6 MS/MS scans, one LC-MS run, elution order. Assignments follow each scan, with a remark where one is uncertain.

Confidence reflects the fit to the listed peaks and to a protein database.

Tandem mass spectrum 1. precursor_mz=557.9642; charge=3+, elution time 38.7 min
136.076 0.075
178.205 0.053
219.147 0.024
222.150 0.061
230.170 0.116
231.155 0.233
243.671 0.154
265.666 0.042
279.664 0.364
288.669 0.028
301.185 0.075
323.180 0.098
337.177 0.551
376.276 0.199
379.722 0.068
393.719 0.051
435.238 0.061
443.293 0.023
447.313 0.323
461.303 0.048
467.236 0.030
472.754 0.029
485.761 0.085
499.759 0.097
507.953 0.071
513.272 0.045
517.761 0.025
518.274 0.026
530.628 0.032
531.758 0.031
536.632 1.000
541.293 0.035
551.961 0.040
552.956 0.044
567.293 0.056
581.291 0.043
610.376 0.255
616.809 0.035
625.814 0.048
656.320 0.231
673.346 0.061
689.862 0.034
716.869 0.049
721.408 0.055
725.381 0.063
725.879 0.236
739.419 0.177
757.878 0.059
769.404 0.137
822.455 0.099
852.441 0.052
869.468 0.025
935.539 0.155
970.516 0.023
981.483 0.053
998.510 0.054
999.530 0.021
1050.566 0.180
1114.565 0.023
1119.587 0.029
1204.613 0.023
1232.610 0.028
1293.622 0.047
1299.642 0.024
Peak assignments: 376.276 -> y1 +K(tmt), 447.313 -> y2 +A, 610.376 -> y3 +Y, 739.419 -> y4 +E, 999.530 -> y6 +LM(ox), 1114.565 -> y7 +D, 443.293 -> b2 +(tmt)-GR, 222.150 -> b2(2+), 279.664 -> b3(2+) +N(deam), 673.346 -> b4 +D, 337.177 -> b4(2+), 393.719 -> b5(2+) +L, 467.236 -> b6(2+) +M(ox), 531.758 -> b7(2+) +E, 721.408 -> y4-18, 822.455 -> y5-64, 935.539 -> y6-64, 1050.566 -> y7-64, 541.293 -> b3-17, 656.320 -> b4-17, 769.404 -> b5-17, 869.468 -> b6-64, 998.510 -> b7-64, 1232.610 -> b9-64, 536.632 -> precursor-64(3+), 551.961 -> precursor-18(3+), 136.076 -> imm(Y), 230.170 -> whole tag
Plausible peptides:
1. (tmt)-GRN(deam)DLM(ox)EYAK(tmt) (prob. 0.99)
Elemental formula: C66[13C]8H120N16[15N]2O23S
Share of listed intensity explained: 67%
Cleavages seen: 8 of 9
Organism: Mus musculus
Measured neutral mass: 1670.871 Da

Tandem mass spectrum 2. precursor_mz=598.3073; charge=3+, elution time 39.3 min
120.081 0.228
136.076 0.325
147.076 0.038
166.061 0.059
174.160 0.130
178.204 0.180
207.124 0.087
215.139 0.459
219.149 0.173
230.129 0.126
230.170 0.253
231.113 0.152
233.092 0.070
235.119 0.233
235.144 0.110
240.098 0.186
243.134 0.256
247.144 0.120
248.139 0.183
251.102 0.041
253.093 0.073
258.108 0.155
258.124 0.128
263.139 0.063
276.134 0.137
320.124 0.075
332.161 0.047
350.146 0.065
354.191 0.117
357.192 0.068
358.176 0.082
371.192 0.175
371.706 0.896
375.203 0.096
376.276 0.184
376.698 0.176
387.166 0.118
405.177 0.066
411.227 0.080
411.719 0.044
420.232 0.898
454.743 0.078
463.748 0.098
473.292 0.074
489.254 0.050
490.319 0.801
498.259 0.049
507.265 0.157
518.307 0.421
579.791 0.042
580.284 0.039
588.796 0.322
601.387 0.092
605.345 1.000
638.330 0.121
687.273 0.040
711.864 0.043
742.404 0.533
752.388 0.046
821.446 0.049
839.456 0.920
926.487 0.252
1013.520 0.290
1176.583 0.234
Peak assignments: 376.276 -> y1 +K(tmt), 490.319 -> y2 +N, 605.345 -> y3 +D, 742.404 -> y4 +H, 371.706 -> y4(2+), 839.456 -> y5 +P, 420.232 -> y5(2+), 926.487 -> y6 +S, 463.748 -> y6(2+), 1013.520 -> y7 +S, 507.265 -> y7(2+), 1176.583 -> y8 +Y, 588.796 -> y8(2+), 638.330 -> y9(2+) +V, 711.864 -> y10(2+) +F, 243.134 -> b2 +IE, 371.192 -> b3 +Q, 473.292 -> y2-17, 821.446 -> y5-18, 411.227 -> y5-18(2+), 411.719 -> y5-17(2+), 454.743 -> y6-18(2+), 498.259 -> y7-18(2+), 579.791 -> y8-18(2+), 580.284 -> y8-17(2+), 215.139 -> a2, 207.124 -> PH-28 internal, 219.149 -> FV-28 internal, 233.092 -> YS-18 internal, 235.119 -> PH internal, 235.144 -> VY-28 internal, 240.098 -> EQ-18 internal, 247.144 -> FV internal, 248.139 -> QF-28 internal, 251.102 -> YS internal, 253.093 -> HD internal, 258.108 -> EQ internal, 263.139 -> VY internal, 276.134 -> QF internal, 350.146 -> PHD internal, 375.203 -> QFV internal, 387.166 -> EQF-18 internal, 405.177 -> EQF internal, 120.081 -> imm(F), 136.076 -> imm(Y), 230.170 -> whole tag
Plausible peptides:
1. IEQFVYSSPHDNK(tmt) (prob. 0.99)
Elemental formula: C78[13C]4H122N19[15N]O25
Share of listed intensity explained: 84%
Cleavages seen: 11 of 12
Organism: Mus musculus
Measured neutral mass: 1791.900 Da

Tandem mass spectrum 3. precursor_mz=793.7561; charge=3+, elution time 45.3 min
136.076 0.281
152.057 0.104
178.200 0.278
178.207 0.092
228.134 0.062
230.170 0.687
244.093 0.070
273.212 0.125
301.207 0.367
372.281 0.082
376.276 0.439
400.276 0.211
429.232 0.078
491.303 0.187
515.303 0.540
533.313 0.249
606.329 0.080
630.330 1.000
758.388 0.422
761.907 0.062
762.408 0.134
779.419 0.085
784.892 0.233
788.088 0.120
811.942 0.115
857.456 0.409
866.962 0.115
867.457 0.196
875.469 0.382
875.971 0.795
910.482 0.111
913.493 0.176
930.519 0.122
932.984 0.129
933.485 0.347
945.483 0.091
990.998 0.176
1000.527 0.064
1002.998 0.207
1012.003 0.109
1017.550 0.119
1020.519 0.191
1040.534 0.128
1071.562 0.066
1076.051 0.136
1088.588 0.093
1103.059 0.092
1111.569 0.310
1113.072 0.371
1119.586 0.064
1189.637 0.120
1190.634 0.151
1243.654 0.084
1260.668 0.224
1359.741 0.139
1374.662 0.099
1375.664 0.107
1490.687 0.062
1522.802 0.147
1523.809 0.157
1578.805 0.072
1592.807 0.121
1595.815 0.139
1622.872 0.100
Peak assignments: 376.276 -> y1 +K(tmt), 491.303 -> y2 +D, 606.329 -> y3 +D, 930.519 -> y6 +PAR, 1017.550 -> y7 +S, 1088.588 -> y8 +A, 1189.637 -> y9 +T, 1260.668 -> y10 +A, 1359.741 -> y11 +V, 1522.802 -> y12 +Y, 761.907 -> y12(2+), 875.469 -> y14(2+) +QV, 932.984 -> y15(2+) +N(deam), 301.207 -> b1 +(tmt)-A, 400.276 -> b2 +V, 515.303 -> b3 +D, 630.330 -> b4 +N(deam), 758.388 -> b5 +Q, 857.456 -> b6 +V, 1020.519 -> b7 +Y, 1119.586 -> b8 +V, 1190.634 -> b9 +A, 913.493 -> y6-17, 1000.527 -> y7-17, 1071.562 -> y8-17, 1243.654 -> y10-17, 866.962 -> y14-17(2+), 273.212 -> a1, 372.281 -> a2, 788.088 -> precursor-17(3+), 228.134 -> QV internal, 244.093 -> N(deam)Q internal, 136.076 -> imm(Y), 230.170 -> whole tag, 867.457 -> y14-17(2+) 13C, 875.971 -> y14(2+) 13C, 1523.809 -> y12 13C
Plausible peptides:
1. (tmt)-AVDN(deam)QVYVATASPARDDK(tmt) (prob. 0.99)
Elemental formula: C97[13C]8H169N25[15N]2O35
Share of listed intensity explained: 68%
Cleavages seen: 15 of 17
Organism: Mus musculus
Measured neutral mass: 2378.246 Da

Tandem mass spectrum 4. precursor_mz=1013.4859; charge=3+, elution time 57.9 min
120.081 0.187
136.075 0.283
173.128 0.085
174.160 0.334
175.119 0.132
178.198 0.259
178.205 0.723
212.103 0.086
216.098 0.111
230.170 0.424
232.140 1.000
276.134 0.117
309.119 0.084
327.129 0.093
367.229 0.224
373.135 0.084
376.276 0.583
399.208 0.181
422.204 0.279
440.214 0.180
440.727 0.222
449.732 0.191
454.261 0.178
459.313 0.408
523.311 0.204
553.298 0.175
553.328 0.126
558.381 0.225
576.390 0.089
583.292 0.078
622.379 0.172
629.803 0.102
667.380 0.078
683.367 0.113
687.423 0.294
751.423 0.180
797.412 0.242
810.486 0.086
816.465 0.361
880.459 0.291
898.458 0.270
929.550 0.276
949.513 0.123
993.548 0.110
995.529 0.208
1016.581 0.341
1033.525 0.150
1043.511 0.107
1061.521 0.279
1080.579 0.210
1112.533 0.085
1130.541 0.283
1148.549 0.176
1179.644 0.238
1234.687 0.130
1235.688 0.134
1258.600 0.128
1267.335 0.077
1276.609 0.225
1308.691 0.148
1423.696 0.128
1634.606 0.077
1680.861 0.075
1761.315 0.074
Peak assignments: none made
Plausible peptides: none found
Measured neutral mass: 3037.436 Da

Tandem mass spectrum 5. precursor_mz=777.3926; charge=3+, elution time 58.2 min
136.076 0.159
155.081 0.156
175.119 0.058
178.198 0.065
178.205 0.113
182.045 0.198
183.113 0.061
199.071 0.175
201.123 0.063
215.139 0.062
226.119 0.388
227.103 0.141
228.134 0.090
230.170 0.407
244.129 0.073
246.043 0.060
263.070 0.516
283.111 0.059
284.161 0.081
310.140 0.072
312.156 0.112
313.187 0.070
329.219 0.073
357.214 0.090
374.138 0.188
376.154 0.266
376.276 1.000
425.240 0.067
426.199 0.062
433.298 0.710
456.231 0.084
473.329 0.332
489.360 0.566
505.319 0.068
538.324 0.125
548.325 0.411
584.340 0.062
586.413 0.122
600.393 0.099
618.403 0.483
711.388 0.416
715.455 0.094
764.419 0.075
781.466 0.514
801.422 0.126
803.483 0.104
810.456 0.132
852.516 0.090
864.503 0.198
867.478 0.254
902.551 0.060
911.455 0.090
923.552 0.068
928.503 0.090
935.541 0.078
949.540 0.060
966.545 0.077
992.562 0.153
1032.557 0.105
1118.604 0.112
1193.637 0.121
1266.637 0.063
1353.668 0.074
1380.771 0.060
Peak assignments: 376.276 -> y1 +K(tmt), 489.360 -> y2 +I, 618.403 -> y3 +E, 781.466 -> y4 +Y, 928.503 -> y5 +M(ox), 244.129 -> b3 +ATA, 357.214 -> b4 +I, 584.340 -> b6 +QV, 600.393 -> y3-18, 864.503 -> y5-64, 935.541 -> y6-64, 992.562 -> y7-64, 1266.637 -> y10-64, 1353.668 -> y11-64, 155.081 -> b2-18, 226.119 -> b3-18, 329.219 -> a4, 313.187 -> AIQ internal, 136.076 -> imm(Y), 230.170 -> whole tag
Plausible peptides:
1. ATAIQVTDISGGC(cam)GAM(ox)YEIK(tmt) (prob. 0.90)
Elemental formula: C96[13C]4H165N24[15N]O34S2
Share of listed intensity explained: 43%
Cleavages seen: 8 of 19
Organism: Mus musculus
Measured neutral mass: 2329.156 Da

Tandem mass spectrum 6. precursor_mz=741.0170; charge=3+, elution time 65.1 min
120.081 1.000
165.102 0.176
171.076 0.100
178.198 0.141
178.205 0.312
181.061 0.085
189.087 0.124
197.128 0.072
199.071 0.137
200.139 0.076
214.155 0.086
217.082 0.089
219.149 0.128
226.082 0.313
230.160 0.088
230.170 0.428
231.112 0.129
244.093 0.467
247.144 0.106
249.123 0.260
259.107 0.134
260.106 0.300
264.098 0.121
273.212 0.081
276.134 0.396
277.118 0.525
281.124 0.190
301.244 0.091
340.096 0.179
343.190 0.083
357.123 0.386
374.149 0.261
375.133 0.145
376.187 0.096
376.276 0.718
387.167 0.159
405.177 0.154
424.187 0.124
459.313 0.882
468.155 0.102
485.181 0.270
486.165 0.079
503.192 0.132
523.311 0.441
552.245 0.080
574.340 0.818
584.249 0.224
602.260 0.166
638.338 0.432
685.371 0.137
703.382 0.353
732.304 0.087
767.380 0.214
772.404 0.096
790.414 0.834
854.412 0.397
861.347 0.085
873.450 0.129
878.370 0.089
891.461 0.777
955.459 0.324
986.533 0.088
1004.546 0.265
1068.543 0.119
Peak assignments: 376.276 -> y1 +K(tmt), 523.311 -> y2 +M(ox), 638.338 -> y3 +D, 767.380 -> y4 +E, 854.412 -> y5 +S, 955.459 -> y6 +T, 1068.543 -> y7 +L, 244.093 -> b2 +EN, 375.133 -> b3 +M, 503.192 -> b4 +Q, 602.260 -> b5 +V, 878.370 -> b7 +FE, 459.313 -> y2-64, 574.340 -> y3-64, 703.382 -> y4-64, 790.414 -> y5-64, 891.461 -> y6-64, 1004.546 -> y7-64, 226.082 -> b2-18, 357.123 -> b3-18, 485.181 -> b4-18, 486.165 -> b4-17, 584.249 -> b5-18, 732.304 -> b6-17, 861.347 -> b7-17, 374.149 -> NMQ internal, 376.187 -> VFE internal, 387.167 -> EFQ-18 internal, 405.177 -> EFQ internal, 424.187 -> FEF internal, 552.245 -> FEFQ internal, 120.081 -> imm(F), 230.170 -> whole tag
Plausible peptides:
1. ENMQVFEFQLTSEDM(ox)K(tmt) (prob. 0.99)
Elemental formula: C93[13C]4H150N21[15N]O33S2
Share of listed intensity explained: 70%
Cleavages seen: 12 of 15
Organism: Mus musculus
Measured neutral mass: 2220.029 Da

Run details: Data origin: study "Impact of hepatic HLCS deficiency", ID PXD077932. The origin of the sample is Mus musculus. Study of how liver-specific loss of the biotin ligase Hlcs, which removes all biotin-dependent carboxylation, changes the liver proteome. Livers of 24 h fasted Hlcs floxed mice injected with eGFP (control) or iCre virus were pooled in one TMT 10-plex set and fractionated into 24 fractions. Digestion enzyme: trypsin. Acquisition: HCD on Orbitrap Fusion Lumos.